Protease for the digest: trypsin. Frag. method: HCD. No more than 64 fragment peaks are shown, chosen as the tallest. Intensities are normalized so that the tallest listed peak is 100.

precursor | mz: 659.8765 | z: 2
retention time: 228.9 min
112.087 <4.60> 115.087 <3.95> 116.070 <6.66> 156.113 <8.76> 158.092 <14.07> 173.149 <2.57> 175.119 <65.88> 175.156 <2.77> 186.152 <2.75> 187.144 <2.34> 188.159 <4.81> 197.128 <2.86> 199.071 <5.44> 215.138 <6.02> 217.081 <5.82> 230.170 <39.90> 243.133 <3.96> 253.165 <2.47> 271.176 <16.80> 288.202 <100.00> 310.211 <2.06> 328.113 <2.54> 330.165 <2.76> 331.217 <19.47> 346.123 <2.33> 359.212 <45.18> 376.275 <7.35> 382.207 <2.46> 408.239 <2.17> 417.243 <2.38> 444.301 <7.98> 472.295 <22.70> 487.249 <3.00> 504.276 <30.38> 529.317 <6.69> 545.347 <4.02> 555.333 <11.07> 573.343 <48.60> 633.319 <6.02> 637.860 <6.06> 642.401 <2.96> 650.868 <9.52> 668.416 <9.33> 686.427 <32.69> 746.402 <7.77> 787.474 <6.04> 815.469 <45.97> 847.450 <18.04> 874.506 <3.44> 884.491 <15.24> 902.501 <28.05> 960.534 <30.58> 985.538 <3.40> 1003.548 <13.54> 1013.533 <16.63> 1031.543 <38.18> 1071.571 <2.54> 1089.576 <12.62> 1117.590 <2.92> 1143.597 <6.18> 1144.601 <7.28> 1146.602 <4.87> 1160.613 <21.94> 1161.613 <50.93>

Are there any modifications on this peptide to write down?
Yes, the following: a TMT 6/10/11-plex tag on the N-terminus.

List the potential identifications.
1. (+229.16)-ELTIESEIR, probability 99%

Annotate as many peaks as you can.
112.087 = R-NH3 immonium, 158.092 = y1-NH3, 175.119 = y1, 187.144 = int LT-CO, 197.128 = int LT-H2O, 199.071 = int ES-H2O, 215.138 = int LT, 217.081 = int ES, 230.170 = tag ion, 243.133 = int IE, 271.176 = y2-NH3, 288.202 = y2, 328.113 = int ESE-H2O, 330.165 = int IES, 331.217 = a1, 346.123 = int ESE, 359.212 = b1, 417.243 = y3, 444.301 = a2, 472.295 = b2, 487.249 = y4-NH3, 504.276 = y4, 545.347 = a3, 555.333 = b3-H2O, 573.343 = b3, 633.319 = y5, 650.868 = parent-H2O++, 668.416 = b4-H2O, 686.427 = b4, 746.402 = y6, 787.474 = a5, 815.469 = b5, 847.450 = y7, 874.506 = a6, 884.491 = b6-H2O, 902.501 = b6, 960.534 = y8, 1003.548 = a7, 1013.533 = b7-H2O, 1031.543 = b7

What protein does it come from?
Dynein-1-alpha heavy chain, flagellar inner arm I1 complex (DHC1, Q9SMH3), residues 1521 to 1529; number of other genes with the same peptide: 1.